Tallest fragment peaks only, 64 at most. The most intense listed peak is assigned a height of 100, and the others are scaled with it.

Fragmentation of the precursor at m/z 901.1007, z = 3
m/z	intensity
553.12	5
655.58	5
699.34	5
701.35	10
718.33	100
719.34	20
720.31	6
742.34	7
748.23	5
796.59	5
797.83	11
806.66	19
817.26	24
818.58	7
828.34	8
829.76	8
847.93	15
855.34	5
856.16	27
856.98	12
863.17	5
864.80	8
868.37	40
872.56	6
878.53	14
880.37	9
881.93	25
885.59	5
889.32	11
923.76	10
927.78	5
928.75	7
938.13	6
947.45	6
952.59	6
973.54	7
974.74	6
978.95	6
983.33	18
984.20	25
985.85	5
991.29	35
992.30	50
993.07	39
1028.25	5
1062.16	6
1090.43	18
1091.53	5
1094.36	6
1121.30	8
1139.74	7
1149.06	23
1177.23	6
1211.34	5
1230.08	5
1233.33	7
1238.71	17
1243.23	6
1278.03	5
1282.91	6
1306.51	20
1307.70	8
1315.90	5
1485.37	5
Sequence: PKPGSNC(+57.02)SPAQSALSEVSSVPTNGMAK
Confidence: 99%
Mods: carbamidomethylation on C7
Chemical formula: C111H185N33O41S2
Backbone bonds with an ion: 11 of 26
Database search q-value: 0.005
Source protein: Ubiquitin-like modifier-activating enzyme 1 (Uba1, Q02053)
Precursor neutral mass: 2700.280 Da
Residues the ladder does not order: P1-K2, P3-S8, A10-S12, A13-L14, S15-E16, P21-G24, M25-A26
Labelled peaks:
* 718.33 = y7
* 992.30 = b20++
* 991.29 = y10
* 856.16 = b17++
* 817.26 = y8
* 1306.51 = y13
* 719.34 = y7 13C
* 806.66 = b16++
* 983.33 = b20-H2O++
* 1090.43 = y11
* 1238.71 = y25++
* 889.32 = y18++
* 797.83 = b16-NH3++ or b16-H2O++
* 701.35 = y14-H2O++ or y7-NH3
* 880.37 = y18-NH3++ or y18-H2O++
* 828.34 = b8
* 1307.70 = y13 13C
* 1177.23 = b24++
* 1278.03 = b26++
* 1211.34 = b12

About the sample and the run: The sample derives from Mus musculus. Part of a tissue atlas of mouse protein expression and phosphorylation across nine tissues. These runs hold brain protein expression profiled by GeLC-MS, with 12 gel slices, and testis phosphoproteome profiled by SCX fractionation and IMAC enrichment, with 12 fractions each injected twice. Sample details: run type: fraction series; material: testis; extract: phosphopeptides, SCX-IMAC enrichment; fraction: 11. The peptides result from digestion with trypsin. Acquisition details: instrument LTQ Orbitrap, fragmentation CID. Fragment masses are of low resolution, good to about 0.5 m/z.